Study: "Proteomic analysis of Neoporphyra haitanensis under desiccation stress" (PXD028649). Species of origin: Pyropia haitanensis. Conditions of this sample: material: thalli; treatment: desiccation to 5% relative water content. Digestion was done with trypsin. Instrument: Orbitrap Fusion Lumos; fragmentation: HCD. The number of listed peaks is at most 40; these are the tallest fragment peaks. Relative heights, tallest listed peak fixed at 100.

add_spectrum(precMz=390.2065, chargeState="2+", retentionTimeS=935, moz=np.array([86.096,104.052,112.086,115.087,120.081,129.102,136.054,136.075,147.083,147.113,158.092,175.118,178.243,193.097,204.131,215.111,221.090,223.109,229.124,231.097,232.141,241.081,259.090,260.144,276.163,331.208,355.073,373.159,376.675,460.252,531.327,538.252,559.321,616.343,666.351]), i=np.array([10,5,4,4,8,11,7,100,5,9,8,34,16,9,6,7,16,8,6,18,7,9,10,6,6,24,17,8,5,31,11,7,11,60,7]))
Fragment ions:
| m/z | ion |
|---|---|
| 112.09 | R-NH3 immonium |
| 136.08 | Y immonium |
| 158.09 | y1-NH3 |
| 175.12 | y1 |
| 193.10 | a2 |
| 215.11 | y2-NH3 |
| 221.09 | b2 |
| 232.14 | y2 |
| 331.21 | y3 |
| 460.25 | y4 |
| 559.32 | y5 |
| 616.34 | y6 |
Plausible peptides:
- YGVEVGR, 99%
Modifications: none
Formula: C34H54N10O11
Monoisotopic mass: 778.3974 Da
Error: +1.4 ppm
Cleavages seen: 6 of 6
Protein: Uncharacterized protein (I4F81_001487, A0ACC3BLV0)
Position in protein: 147-153
Specificity: one end was not made by the enzyme
Order taken from the database: none